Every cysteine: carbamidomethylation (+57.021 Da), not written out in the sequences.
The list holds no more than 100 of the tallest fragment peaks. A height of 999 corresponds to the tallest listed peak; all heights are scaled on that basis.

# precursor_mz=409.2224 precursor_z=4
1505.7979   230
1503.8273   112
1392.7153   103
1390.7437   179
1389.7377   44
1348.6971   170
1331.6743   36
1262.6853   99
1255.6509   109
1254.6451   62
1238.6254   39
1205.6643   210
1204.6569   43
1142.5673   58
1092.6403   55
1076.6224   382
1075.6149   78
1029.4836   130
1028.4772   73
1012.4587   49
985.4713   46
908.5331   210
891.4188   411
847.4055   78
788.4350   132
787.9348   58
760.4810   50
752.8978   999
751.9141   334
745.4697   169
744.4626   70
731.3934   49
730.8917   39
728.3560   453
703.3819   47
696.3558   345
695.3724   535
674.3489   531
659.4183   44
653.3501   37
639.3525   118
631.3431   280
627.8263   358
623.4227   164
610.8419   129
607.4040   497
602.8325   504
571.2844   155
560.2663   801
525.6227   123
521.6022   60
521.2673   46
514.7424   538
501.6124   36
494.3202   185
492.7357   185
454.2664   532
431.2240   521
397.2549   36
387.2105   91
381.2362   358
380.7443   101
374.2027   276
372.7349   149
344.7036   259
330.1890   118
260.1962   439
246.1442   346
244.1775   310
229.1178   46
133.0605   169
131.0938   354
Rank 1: DLQGEAPYHLLHLK (confidence 99%)
Mods: none
Error: -1.2 ppm
Matched intensity: 78%
Cleavages seen: 12 of 13
Protein: Nesprin-1 (Syne1, Q6ZWR6)
Species: Mus musculus
Observed mass: 1632.860 Da
Order not fixed by the main ion series: A6-P7
Peak identities:
131.0938	z1
133.0605	c1
244.1775	z2
246.1442	c2
260.1962	y2
372.7349	z6^2
374.2027	c3
381.2362	z3
397.2549	y3
431.2240	c4
454.2664	z7^2
494.3202	z4
501.6124	z13^3
514.7424	c9^2
560.2663	c5
571.2844	c10^2
602.8325	z10^2
607.4040	z5
623.4227	y5
627.8263	c11^2
631.3431	z11^2
695.3724	z12^2
696.3558	c12^2
728.3560	c7
744.4626	z6
745.4697	z6+H
751.9141	z13^2
752.8978	c13^2
760.4810	y6
891.4188	c8
908.5331	z7+H
1028.4772	c9
1075.6149	z9
1076.6224	z9+H
1204.6569	z10
1205.6643	z10+H
1254.6451	c11
1262.6853	z11+H
1389.7377	z12
1390.7437	z12+H
1503.8273	z13+H

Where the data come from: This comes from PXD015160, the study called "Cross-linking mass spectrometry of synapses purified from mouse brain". This sample is of Mus musculus origin. Synaptosomes cross-linked with 1 mM DSSO, urea denaturation, DTT/iodoacetamide, Lys-C and trypsin digestion, C18 desalting, SCX fractionation; C18 reversed-phase LC, Orbitrap Fusion CID-MS2-MS3-ETD-MS2. Digestion enzyme: trypsin. The peptide ions were fragmented by ETD; the mass spectrometer was LTQ Orbitrap.